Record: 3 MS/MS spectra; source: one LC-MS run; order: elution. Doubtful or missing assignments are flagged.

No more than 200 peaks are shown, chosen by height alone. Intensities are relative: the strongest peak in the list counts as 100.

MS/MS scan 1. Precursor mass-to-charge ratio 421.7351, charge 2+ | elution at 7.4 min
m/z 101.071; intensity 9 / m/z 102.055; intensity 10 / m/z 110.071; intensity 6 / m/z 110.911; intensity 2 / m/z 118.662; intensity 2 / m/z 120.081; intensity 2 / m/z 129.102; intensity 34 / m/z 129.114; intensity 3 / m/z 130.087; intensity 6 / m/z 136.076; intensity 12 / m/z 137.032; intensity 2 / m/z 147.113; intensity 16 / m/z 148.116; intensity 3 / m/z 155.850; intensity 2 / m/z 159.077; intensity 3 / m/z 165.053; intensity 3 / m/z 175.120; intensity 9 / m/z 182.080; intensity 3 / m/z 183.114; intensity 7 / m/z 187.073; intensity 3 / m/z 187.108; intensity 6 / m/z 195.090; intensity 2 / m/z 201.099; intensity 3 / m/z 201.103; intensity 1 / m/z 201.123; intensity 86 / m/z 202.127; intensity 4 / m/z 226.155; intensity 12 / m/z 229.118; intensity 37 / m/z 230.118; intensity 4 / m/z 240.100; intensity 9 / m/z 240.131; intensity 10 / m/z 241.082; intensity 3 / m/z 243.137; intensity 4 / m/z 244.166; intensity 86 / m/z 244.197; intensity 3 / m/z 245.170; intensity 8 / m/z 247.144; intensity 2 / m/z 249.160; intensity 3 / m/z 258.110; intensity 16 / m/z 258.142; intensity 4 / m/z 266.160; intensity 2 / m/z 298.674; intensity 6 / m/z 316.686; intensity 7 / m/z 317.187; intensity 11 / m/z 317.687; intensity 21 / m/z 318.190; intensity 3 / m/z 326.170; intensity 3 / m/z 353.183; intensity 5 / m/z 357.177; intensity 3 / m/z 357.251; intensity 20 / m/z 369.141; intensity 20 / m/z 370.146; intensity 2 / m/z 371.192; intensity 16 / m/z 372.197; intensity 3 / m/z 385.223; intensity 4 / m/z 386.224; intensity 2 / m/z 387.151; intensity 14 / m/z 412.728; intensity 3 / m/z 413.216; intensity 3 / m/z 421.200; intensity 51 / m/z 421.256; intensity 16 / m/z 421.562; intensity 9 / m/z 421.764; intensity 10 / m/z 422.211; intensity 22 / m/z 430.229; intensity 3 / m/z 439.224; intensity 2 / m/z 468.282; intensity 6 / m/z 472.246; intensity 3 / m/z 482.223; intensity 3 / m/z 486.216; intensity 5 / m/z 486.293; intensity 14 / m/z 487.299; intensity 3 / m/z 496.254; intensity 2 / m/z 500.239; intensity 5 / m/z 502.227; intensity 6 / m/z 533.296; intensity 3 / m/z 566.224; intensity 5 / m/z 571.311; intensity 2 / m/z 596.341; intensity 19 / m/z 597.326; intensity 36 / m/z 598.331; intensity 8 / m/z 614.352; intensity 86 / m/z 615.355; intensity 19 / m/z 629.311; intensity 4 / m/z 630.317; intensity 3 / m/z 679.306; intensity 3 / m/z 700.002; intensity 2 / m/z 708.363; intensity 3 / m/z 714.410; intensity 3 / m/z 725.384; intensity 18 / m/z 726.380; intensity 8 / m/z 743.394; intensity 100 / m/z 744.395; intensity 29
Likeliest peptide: VEQELPK (prob. 99%)
Calculated mass: 841.4545 Da | Neutral mass: 841.456 Da | Termini: one end was not made by the enzyme
What each peak is:
y_1+: 147.113
y_2+: 244.166
y_3+: 357.251
y_4+: 486.293
y_5+: 614.352
y_6+: 743.394
b_2+: 229.118
b_3+: 357.177
b_4+: 486.216
y_1-H2O+: 129.102
y_1-NH3+: 130.087
y_2-H2O+: 226.155
y_4-H2O+: 468.282
y_5-H2O+: 596.341
y_5-NH3+: 597.326
y_5-H2O++: 298.674
y_6-H2O+: 725.384
a_2+: 201.123
precursor-H2O++: 412.728
int(EQ-H2O): 240.100
int(EQ): 258.110
int(QEL-H2O): 353.183
int(EQE-H2O): 369.141
int(QEL): 371.192
int(EQE): 387.151
int(EQEL): 500.239
imm Q: 101.071
imm E: 102.055
y_1+ M+1: 148.116
a_2+ M+1: 202.127
y_2+ M+1: 245.170
int(EQE-H2O) M+1: 370.146
int(QEL) M+1: 372.197
y_4+ M+1: 487.299
y_5-NH3+ M+1: 598.331
y_5+ M+1: 615.355
y_6+ M+1: 744.395

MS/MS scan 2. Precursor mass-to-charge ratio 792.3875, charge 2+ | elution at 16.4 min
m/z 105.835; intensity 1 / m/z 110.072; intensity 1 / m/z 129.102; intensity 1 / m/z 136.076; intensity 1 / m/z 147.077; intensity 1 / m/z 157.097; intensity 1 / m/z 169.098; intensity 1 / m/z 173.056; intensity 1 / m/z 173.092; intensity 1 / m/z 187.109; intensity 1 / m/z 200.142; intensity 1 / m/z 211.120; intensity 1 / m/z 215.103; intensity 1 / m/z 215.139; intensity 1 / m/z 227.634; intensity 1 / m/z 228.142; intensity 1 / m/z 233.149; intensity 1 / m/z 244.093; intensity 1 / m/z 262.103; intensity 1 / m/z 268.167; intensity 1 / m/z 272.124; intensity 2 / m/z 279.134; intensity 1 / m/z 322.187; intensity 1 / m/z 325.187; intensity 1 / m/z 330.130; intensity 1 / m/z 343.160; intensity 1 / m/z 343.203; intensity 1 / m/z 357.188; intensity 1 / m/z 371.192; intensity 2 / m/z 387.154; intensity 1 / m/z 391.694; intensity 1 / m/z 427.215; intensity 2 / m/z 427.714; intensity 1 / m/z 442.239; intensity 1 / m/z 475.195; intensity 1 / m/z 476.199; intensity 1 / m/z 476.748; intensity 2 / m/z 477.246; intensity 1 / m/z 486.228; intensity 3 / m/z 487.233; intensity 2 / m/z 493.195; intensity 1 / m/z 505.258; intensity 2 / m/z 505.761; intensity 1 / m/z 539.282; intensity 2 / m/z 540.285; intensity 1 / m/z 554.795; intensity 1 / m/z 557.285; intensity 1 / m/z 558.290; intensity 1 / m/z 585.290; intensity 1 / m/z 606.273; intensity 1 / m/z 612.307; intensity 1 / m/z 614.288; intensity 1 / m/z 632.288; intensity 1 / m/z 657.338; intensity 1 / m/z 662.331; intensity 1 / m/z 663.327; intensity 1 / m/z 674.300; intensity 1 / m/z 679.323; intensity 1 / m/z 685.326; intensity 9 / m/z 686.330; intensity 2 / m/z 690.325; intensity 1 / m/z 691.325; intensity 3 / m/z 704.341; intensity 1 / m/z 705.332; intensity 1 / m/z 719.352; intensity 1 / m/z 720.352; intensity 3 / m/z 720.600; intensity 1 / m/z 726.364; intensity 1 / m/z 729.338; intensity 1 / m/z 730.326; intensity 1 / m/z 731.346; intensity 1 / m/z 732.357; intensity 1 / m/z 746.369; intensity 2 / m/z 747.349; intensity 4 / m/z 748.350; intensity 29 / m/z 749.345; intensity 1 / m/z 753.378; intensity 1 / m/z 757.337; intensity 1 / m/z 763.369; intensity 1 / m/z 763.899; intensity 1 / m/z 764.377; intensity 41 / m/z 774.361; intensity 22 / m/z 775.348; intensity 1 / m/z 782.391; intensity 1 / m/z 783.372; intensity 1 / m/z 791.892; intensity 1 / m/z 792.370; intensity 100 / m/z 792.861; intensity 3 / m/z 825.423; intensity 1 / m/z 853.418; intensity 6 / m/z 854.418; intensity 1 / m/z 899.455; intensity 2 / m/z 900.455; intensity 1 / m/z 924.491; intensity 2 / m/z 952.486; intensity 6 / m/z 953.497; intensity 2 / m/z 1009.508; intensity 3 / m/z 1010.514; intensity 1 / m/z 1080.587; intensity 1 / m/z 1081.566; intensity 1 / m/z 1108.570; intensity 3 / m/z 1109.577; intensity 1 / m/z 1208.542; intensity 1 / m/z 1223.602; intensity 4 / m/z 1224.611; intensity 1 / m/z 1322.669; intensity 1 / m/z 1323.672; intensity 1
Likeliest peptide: RAEEAGAPAVGVDVDGA (prob. 99%)
Calculated mass: 1582.7587 Da | Neutral mass: 1582.760 Da | Termini: one end was not made by the enzyme
What each peak is:
y_2+: 147.077
y_3+: 262.103
y_5+: 476.199
y_7+: 632.288
y_10+: 899.455
b_3+: 357.188
b_4+: 486.228
b_6+: 614.288
b_7+: 685.326
b_8++: 391.694
b_9+: 853.418
b_9++: 427.215
b_10+: 952.486
b_10++: 476.748
b_11+: 1009.508
b_11++: 505.258
b_12+: 1108.570
b_12++: 554.795
b_13+: 1223.602
b_13++: 612.307
b_14+: 1322.669
b_15++: 719.352
y_3-H2O+: 244.093
y_4-H2O+: 343.160
b_2-NH3+: 211.120
b_8-H2O+: 764.377
a_9+: 825.423
a_10+: 924.491
a_12+: 1080.587
int(VG-CO): 129.102
int(VG): 157.097
int(AP): 169.098
int(DG): 173.056
int(VD-CO): 187.109
int(VD): 215.103
int(PAV): 268.167
int(GVD): 272.124
int(PAVG): 325.187
int(AEE): 330.130
int(VGVD): 371.192
int(EEAG): 387.154
int(PAVGVD): 539.282
b_9++ M+1: 427.714
b_10++ M+1: 477.246
b_4+ M+1: 487.233
b_11++ M+1: 505.761
int(PAVGVD) M+1: 540.285
b_7+ M+1: 686.330
b_9+ M+1: 854.418
y_10+ M+1: 900.455
b_10+ M+1: 953.497
b_11+ M+1: 1010.514
b_12+ M+1: 1109.577
b_13+ M+1: 1224.611
b_14+ M+1: 1323.672

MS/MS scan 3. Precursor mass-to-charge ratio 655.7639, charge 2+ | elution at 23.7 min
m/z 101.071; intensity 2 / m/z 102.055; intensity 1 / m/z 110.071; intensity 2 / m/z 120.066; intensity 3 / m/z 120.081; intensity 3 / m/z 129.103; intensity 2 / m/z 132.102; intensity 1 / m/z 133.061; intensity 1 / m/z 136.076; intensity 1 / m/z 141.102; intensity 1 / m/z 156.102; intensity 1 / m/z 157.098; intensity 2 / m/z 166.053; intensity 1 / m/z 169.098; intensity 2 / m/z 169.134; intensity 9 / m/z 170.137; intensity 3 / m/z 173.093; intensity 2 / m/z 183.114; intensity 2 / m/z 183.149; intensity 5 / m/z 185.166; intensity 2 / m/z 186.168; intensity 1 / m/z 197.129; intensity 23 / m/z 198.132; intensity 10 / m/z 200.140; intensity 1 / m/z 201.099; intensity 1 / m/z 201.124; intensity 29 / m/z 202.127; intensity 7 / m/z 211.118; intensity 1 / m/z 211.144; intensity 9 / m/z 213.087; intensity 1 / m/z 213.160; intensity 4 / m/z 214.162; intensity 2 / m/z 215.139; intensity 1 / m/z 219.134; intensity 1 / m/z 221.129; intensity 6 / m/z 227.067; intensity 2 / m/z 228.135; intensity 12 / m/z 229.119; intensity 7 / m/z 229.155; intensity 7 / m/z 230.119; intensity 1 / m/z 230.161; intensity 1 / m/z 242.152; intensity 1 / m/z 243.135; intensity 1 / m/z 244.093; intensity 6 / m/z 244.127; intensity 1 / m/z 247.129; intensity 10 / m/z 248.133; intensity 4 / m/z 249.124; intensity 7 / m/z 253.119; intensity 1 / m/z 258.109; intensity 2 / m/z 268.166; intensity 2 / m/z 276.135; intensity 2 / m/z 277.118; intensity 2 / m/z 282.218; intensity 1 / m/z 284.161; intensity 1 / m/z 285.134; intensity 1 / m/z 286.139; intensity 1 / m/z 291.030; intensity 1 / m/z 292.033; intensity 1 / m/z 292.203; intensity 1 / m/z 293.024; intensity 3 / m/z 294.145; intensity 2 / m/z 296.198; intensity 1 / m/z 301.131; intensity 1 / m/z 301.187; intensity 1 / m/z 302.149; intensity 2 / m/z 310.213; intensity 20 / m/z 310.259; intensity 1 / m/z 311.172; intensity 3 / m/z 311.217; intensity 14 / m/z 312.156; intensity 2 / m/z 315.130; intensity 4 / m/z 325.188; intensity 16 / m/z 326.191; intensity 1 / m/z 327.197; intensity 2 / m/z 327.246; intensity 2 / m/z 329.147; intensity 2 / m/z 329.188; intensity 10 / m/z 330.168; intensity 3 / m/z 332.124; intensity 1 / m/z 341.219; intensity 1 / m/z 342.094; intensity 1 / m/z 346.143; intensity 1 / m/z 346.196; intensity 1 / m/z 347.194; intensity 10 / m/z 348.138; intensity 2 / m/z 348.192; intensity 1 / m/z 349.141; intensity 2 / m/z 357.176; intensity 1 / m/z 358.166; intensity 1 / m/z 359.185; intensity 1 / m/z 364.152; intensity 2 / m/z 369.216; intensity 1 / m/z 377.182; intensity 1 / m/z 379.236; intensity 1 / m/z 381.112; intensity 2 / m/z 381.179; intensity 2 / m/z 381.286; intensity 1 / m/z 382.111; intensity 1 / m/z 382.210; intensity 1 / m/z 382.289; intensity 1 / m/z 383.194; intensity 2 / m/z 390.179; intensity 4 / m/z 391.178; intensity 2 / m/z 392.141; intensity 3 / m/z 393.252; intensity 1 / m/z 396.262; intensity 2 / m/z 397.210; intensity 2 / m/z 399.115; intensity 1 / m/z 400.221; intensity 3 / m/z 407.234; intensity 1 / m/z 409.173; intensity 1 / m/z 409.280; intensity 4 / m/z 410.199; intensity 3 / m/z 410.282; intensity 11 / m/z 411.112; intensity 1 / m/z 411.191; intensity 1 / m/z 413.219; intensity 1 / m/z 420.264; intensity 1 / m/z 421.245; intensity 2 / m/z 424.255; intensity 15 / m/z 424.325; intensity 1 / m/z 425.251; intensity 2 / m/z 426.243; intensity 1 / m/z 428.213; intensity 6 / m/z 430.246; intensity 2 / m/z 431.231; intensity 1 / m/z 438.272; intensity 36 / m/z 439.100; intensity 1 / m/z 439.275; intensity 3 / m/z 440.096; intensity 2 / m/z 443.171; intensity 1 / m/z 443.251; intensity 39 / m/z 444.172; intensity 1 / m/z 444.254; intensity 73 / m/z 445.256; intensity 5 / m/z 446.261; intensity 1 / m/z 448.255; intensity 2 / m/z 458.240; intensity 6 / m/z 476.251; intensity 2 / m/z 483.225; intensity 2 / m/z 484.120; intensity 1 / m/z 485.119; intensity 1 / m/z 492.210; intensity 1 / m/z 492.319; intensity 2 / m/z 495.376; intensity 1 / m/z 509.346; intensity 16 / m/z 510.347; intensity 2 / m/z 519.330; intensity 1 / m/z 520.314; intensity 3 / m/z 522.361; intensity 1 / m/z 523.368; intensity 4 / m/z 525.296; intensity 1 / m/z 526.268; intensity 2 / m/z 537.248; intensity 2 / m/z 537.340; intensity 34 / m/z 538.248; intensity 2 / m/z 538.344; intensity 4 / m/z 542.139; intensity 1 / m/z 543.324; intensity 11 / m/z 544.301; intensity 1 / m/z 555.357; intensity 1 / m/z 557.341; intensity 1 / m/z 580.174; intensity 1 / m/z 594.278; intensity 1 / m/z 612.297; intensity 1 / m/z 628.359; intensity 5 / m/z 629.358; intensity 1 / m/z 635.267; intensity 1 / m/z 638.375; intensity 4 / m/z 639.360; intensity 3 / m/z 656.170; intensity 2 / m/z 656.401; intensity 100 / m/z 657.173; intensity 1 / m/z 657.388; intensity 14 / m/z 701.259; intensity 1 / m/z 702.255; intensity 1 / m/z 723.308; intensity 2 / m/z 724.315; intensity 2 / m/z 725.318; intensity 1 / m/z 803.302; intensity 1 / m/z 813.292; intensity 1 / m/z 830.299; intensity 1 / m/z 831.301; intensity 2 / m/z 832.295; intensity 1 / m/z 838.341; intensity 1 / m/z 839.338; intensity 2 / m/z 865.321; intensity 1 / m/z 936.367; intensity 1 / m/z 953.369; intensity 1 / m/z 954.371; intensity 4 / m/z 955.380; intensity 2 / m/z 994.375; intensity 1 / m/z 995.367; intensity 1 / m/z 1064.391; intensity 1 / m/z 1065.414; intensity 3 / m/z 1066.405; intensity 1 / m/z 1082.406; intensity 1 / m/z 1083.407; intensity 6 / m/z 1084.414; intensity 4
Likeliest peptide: DIEDDGEFHYA (prob. 40%)
Neutral mass: 1309.513 Da
What each peak is:
y_2+: 253.119
y_3+: 390.179
y_4+: 537.248
y_6+: 723.308
y_7+: 838.341
y_8+: 953.369
y_9+: 1082.406
b_2+: 229.119
b_3+: 358.166
y_9-H2O+: 1064.391
a_2+: 201.124
a_3+: 330.168
imm E: 102.055
imm H: 110.071
imm F: 120.081
imm Y: 136.076
a_2+ M+1: 202.127

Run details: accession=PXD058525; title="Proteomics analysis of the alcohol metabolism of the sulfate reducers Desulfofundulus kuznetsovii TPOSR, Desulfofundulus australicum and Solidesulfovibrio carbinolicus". Conditions of this sample: organism: Desulfofundulus kuznetsovii; strain: TPOSR; material: cells; genotype: wild type; treatment: electron donor: lactate (control); dose: 20 mM; time: mid-exponential phase; setting: 55 °C. Digestion enzyme: trypsin. Peptides were fragmented with HCD and the spectra were recorded on Orbitrap Exploris 480.